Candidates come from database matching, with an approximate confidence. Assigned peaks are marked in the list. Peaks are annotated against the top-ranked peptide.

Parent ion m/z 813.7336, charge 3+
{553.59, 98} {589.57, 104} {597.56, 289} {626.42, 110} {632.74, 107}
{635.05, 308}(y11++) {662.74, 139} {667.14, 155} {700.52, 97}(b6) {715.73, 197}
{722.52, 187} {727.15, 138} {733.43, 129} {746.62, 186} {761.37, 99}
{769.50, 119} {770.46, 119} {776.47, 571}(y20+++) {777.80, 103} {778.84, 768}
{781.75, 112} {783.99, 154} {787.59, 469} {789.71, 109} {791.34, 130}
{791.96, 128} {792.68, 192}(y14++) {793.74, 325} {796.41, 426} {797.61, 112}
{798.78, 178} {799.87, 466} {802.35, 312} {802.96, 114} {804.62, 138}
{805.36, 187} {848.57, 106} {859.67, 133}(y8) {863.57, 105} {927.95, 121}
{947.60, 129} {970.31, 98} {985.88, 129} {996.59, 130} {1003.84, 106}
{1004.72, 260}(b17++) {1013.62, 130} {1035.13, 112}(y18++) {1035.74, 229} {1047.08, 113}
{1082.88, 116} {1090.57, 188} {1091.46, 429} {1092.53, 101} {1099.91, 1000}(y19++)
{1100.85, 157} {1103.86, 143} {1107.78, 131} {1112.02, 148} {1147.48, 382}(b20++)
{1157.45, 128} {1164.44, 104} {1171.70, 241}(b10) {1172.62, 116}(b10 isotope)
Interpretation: IKEVTERAEDEEEINAELTAK + a sodium ion in place of a proton (+21.982 Da) (site open) - 0.90

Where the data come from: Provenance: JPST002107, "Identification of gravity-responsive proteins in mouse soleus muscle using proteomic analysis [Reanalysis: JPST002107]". The sample was obtained from Mus musculus. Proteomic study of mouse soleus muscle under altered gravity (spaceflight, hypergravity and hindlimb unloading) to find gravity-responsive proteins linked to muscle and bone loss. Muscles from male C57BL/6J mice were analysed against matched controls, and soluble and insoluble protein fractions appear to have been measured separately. Conditions of this sample: strain: C57BL/6J; material: soleus muscle; treatment: hindlimb unloading. Protein cleavage by trypsin. MS used: LTQ Orbitrap Elite. Fragment m/z values are accurate only to about 0.5.